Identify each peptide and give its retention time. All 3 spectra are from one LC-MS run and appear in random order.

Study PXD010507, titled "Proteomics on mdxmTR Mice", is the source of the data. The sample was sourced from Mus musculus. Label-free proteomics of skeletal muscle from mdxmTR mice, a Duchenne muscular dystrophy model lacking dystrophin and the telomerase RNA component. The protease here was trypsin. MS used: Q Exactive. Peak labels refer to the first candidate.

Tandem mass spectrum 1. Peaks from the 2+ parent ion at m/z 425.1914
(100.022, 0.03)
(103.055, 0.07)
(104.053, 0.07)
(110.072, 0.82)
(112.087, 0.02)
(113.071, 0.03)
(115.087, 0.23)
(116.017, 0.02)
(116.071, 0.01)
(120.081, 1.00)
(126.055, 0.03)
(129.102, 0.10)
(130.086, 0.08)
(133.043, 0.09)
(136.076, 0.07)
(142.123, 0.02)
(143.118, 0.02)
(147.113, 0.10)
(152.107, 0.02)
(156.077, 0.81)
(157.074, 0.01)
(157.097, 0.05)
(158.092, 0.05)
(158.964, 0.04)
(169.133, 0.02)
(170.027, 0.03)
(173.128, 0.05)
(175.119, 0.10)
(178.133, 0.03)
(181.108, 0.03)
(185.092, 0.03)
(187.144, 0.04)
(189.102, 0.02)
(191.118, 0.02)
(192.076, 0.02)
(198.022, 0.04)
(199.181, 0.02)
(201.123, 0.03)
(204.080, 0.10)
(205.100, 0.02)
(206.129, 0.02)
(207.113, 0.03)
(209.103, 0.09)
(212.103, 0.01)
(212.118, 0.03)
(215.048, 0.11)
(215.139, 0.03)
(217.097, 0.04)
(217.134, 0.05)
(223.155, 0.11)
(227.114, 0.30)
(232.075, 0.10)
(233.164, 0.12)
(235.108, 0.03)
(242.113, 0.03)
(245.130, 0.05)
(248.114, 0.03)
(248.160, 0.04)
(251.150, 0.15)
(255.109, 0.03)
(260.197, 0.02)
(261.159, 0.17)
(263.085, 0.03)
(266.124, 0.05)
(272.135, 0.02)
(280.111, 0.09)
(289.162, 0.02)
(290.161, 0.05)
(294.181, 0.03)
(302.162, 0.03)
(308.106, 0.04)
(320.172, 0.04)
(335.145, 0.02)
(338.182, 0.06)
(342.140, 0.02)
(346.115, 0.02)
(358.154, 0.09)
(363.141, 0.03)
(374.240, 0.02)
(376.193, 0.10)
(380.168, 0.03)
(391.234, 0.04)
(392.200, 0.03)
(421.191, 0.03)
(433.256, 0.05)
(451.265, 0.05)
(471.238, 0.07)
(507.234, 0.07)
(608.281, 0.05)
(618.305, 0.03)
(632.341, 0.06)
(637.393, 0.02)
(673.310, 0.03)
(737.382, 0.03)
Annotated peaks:
mz,ion
104.05,Imm-M
110.07,Imm-H
120.08,Imm-F
133.04,Imm-C(cam)
156.08,y1
204.08,a2
209.10,y2-H2O
227.11,y2
232.08,b2
233.16,internal FL-CO
245.13,internal LM
261.16,internal FL
280.11,internal C[Carbamidomethyl]F-CO
308.11,internal C[Carbamidomethyl]F
358.15,y3
392.20,internal FLM
421.19,internal C[Carbamidomethyl]FL
471.24,y4
618.31,y5
Peptide: AC[Carbamidomethyl]FLMAH
ID confidence: 95%
Alternative assignments: nothing close
Eluted at 40.5 min

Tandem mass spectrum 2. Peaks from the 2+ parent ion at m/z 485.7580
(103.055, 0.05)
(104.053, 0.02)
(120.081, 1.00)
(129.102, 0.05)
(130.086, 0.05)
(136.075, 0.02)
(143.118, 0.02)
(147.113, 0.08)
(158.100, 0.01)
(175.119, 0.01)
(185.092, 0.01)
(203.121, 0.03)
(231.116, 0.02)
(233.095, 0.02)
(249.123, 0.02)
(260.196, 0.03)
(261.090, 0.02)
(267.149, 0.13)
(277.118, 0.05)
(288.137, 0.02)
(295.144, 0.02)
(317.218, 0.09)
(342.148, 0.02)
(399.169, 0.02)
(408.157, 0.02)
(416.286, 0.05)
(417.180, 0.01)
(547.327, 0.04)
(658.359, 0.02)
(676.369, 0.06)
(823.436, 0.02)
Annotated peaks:
mz,ion
104.05,Imm-M
120.08,Imm-F
129.10,y1-H2O
130.09,y1-NH3
147.11,y1
203.12,internal MV-CO
231.12,internal MV
233.10,internal Q[Deamidated]M-CO
249.12,internal FQ[Deamidated]-CO
260.20,y2
261.09,internal Q[Deamidated]M
267.15,a2
277.12,internal FQ[Deamidated]
288.14,internal MVG
295.14,b2
317.22,y3
408.16,internal FQ[Deamidated]M
416.29,y4
417.18,internal Q[Deamidated]MVG
547.33,y5
676.37,y6
823.44,y7
Peptide: FFQ[Deamidated]MVGLK
ID confidence: 99%
Alternative assignments: nothing close
Eluted at 56.2 min

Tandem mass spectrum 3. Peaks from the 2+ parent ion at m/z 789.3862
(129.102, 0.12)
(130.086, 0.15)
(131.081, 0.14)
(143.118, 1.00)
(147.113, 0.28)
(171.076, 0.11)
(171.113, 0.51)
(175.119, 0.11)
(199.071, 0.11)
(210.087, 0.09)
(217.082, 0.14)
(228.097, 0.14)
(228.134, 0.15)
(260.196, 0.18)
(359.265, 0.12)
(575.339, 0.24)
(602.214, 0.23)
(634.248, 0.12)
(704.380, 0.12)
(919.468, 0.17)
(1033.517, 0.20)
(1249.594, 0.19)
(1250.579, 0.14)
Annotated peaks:
mz,ion
129.10,y1-H2O
130.09,y1-NH3
143.12,a2
147.11,y1
171.11,b2
199.07,internal SE-H2O
217.08,internal SE
228.13,b3
260.20,y2
359.27,y3
575.34,y5
704.38,y6
919.47,y8
1033.52,y9
1249.59,y11
Peptide: AVGTSENSQESEVIK
ID confidence: 99%
Alternative assignments: nothing close
Eluted at 28.7 min